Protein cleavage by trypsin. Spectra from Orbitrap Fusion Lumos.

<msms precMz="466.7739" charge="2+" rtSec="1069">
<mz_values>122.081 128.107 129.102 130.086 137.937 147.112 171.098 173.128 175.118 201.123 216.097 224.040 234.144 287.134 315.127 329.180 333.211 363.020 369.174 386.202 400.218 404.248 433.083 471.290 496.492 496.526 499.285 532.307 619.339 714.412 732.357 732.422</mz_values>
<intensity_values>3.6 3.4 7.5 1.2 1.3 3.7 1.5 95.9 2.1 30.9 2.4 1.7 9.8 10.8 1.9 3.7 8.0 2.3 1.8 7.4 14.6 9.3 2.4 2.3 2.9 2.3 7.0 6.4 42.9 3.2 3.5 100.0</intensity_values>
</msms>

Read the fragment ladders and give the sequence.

Precursor m/z = 466.7739, charge = 2+, neutral mass = 931.533 Da.

The y series goes from the C-terminus, and its starting value is water plus a proton (19.018):
y1 147.112: +128.094 = K
y2 234.144: +87.032 = S
y3 333.211: +99.067 = V
y4 404.248: +71.037 = A
y5 532.307: +128.059 = Q
y6 619.339: +87.032 = S
y7 732.422: +113.083 = L/I
Subtracting the last y ion from MH+: 200.12 = perhaps L/I + S, or T + V (order unknown)

Putting the steps together: {200.12}LSQAVSK. This is not a full sequence. Read L as L or I.

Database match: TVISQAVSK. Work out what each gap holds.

TV weighs 200.116, for the gap of 200.12.
Total: 931.534 Da calculated, 931.533 Da from the precursor.

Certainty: high, 99%
Assignments: {"y7": 732.422, "a2": 173.128, "y6": 619.339, "b2": 201.123, "internal-ISQA": 400.218, "internal-SQA": 287.134, "y2": 234.144, "y4": 404.248, "y3": 333.211, "y1-H2O": 129.102, "internal-SQAV": 386.202, "y5": 532.307, "y1": 147.112, "internal-ISQ": 329.180, "y7-H2O": 714.412, "internal-SQ": 216.097, "y1-NH3": 130.086}